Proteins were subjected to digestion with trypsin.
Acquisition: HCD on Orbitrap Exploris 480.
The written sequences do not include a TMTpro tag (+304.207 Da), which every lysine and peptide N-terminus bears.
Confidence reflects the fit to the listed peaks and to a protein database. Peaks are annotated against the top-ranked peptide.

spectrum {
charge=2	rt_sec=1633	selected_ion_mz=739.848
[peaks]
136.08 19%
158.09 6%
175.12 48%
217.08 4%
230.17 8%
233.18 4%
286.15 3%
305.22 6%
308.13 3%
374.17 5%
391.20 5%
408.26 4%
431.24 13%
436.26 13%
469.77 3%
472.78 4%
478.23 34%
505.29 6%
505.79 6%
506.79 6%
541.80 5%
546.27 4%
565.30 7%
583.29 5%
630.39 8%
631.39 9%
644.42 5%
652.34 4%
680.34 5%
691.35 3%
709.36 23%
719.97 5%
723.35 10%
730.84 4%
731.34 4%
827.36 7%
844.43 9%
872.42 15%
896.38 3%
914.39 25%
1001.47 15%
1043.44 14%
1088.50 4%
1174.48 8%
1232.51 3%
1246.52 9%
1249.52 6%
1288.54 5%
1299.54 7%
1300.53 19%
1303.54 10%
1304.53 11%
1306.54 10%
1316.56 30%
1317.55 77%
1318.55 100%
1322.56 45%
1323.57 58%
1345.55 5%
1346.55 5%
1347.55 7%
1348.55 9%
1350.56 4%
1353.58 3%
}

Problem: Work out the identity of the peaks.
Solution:
175.12  y1
391.20  y3
478.23  y4
827.36  y7
914.39  y8
1043.44  y9
436.26  b1
565.30  b2
652.34  b3
709.36  b4
872.42  b5
1001.47  b6
1088.50  b7
158.09  y1-NH3
286.15  y2-H2O
374.17  y3-NH3
896.38  y8-H2O
691.35  b4-H2O
408.26  a1
844.43  a5
730.84  p-H2O++
308.13  internal SGY
136.08  imm. Y
305.22  whole tag
731.34  p-H2O++ isotope

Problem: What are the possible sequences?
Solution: MESGYESSER
P(correct): 0.99
Close rivals: n/a